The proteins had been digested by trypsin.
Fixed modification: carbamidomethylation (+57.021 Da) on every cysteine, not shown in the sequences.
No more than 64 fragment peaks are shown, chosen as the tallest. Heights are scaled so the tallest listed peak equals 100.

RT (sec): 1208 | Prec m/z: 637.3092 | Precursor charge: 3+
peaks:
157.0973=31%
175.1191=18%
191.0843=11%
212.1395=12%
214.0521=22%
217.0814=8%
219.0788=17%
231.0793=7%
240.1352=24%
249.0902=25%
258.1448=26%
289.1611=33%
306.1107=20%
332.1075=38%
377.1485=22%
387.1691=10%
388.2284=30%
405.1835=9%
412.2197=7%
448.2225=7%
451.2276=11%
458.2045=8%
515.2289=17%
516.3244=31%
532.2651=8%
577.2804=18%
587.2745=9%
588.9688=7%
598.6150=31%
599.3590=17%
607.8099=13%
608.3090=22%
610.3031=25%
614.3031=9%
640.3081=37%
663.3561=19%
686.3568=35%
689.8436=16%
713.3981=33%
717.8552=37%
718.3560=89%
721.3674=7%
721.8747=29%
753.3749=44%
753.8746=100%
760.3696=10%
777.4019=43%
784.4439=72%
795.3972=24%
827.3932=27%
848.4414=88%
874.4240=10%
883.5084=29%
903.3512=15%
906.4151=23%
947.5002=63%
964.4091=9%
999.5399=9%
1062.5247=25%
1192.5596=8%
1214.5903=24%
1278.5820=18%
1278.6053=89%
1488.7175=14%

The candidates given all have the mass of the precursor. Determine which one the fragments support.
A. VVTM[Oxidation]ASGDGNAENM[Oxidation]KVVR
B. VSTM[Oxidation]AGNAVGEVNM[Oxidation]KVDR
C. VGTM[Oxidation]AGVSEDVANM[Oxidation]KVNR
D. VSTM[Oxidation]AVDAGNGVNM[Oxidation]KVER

Choice C (VGTM[Oxidation]AGVSEDVANM[Oxidation]KVNR). Matched fragment ions of the b and y series: 1 for A, 2 for B, 15 for C and 2 for D.

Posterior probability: 0.99
Assigned peaks: 175.1191 y1 +R, 289.1611 y2 +N, 388.2284 y3 +V, 516.3244 y4 +K, 663.3561 y5 +M[Oxidation], 777.4019 y6 +N, 848.4414 y7 +A, 947.5002 y8 +V, 1062.5247 y9 +D, 1278.6053 y11 +SE, 717.8552 y13++ +GV, 753.3749 y14++ +A, 157.0973 b2 +VG, 258.1448 b3 +T, 405.1835 b4 +M[Oxidation], 599.3590 y5-CH4SO, 760.3696 y6-NH3, 784.4439 y7-CH4SO, 883.5084 y8-CH4SO, 1488.7175 y14-NH3, 721.3674 y14-CH4SO++, 240.1352 b3-H2O, 387.1691 b4-H2O, 412.2197 b5-CH4SO, 458.2045 b5-H2O, 515.2289 b6-H2O, 614.3031 b7-H2O, 191.0843 int. M[Oxidation]A-CO, 217.0814 int. SE, 219.0788 int. M[Oxidation]A, 231.0793 int. TM[Oxidation]-H2O, 249.0902 int. TM[Oxidation], 306.1107 int. GTM[Oxidation], 332.1075 int. SED, 377.1485 int. GTM[Oxidation]A